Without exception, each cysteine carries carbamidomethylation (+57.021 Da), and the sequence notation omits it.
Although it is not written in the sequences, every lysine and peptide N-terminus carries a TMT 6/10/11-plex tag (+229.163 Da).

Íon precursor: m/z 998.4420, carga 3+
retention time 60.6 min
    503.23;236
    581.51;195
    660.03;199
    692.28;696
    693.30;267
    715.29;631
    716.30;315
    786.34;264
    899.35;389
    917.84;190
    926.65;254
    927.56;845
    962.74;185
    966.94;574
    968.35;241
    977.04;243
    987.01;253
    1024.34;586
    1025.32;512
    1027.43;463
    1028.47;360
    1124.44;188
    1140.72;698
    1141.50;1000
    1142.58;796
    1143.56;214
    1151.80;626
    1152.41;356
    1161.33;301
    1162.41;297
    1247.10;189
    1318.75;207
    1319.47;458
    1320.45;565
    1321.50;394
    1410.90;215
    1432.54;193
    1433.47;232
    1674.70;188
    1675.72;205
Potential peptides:
  EGSPDALQNPCYIGTHGCDTNAACR | 0.99
Modified residues: only the fixed ones | Chemical formula: C118[13C]4H190N37[15N]O44S3 | Bonds covered: 11 of 24 | Species: Homo sapiens
Assigned peaks: 1141.50 (b9), 1142.58 (b9 M+1), 692.28 (y6), 715.29 (b5), 1151.80 (b19^2+), 1024.34 (y9), 1027.43 (b8), 1319.47 (y12), 899.35 (b7), 1028.47 (b8 M+1), 716.30 (b5 M+1), 1161.33 (y10), 693.30 (y6 M+1), 786.34 (b6), 926.65 (y16^2+), 503.23 (b3), 1675.72 (b13 M+1), 660.03 (y12^2+), 581.51 (y10^2+), 1432.54 (y13), 917.84 (y16-H2O^2+), 1124.44 (b9-NH3), 1674.70 (b13)

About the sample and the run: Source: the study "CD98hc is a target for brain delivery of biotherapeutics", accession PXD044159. The biological source of the sample is Homo sapiens. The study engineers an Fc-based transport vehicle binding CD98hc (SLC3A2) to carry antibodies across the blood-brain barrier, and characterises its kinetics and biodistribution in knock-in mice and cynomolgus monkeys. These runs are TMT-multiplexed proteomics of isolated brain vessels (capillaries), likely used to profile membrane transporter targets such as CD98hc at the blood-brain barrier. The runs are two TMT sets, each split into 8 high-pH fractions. enzyme=trypsin. Recorded with CID fragmentation (instrument: Orbitrap Fusion). MS2 resolution: low (0.5 m/z tolerance).